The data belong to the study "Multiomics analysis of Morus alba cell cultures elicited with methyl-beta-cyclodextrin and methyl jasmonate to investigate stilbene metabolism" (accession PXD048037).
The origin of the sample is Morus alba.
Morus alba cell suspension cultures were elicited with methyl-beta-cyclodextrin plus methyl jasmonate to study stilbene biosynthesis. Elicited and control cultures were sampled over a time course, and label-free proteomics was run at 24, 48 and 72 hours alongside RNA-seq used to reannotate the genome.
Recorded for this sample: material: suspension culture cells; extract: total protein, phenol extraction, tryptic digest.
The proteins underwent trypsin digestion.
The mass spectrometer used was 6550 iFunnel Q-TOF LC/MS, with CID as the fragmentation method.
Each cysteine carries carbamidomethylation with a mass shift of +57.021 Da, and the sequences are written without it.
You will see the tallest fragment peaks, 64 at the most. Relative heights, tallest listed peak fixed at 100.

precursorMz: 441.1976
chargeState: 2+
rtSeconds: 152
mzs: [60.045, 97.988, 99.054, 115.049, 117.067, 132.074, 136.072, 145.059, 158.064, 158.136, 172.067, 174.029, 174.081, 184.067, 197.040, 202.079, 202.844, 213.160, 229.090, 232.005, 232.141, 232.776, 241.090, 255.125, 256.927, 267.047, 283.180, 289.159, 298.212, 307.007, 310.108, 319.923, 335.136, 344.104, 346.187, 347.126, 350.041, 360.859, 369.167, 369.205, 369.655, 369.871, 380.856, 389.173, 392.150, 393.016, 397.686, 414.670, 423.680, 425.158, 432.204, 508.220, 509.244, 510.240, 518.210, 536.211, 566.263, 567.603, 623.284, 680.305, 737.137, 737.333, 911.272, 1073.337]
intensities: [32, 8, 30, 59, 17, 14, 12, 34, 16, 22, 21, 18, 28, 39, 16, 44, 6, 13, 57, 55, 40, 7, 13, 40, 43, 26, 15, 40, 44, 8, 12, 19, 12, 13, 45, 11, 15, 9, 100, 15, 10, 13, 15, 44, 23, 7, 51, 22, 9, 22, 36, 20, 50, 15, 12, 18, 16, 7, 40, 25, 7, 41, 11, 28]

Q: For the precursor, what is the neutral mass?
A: Computed: 880.381 Da. Method: (m/z − 1.00728) × 2.

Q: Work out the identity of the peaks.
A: 232.141 is y2 | 289.159 is y3 | 346.187 is y4 | 509.244 is y5 | 255.125 is y5^2 | 566.263 is y6 | 623.284 is y7 | 680.305 is y8 | 737.333 is y9 | 369.167 is y9^2 | 397.686 is y10^2 | 145.059 is b2 | 202.079 is b3 | 536.211 is b7 | 389.173 is y10-NH3^2 | 184.067 is b3-H2O | 241.090 is b4-H2O | 60.045 is a1 | 117.067 is a2 | 115.049 is internal GG | 229.090 is internal GGGG | 136.072 is immonium Y

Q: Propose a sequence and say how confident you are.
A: SGGGGGYGGGR
How sure: 99%

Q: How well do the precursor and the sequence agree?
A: The computed m/z is 441.1966; the error is therefore +2.2 ppm.

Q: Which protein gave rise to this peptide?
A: Glycine-rich RNA-binding protein 7 (L484_018550, W9QGZ6, Morus notabilis), residues 116 to 126.

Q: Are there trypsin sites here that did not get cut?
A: It has none.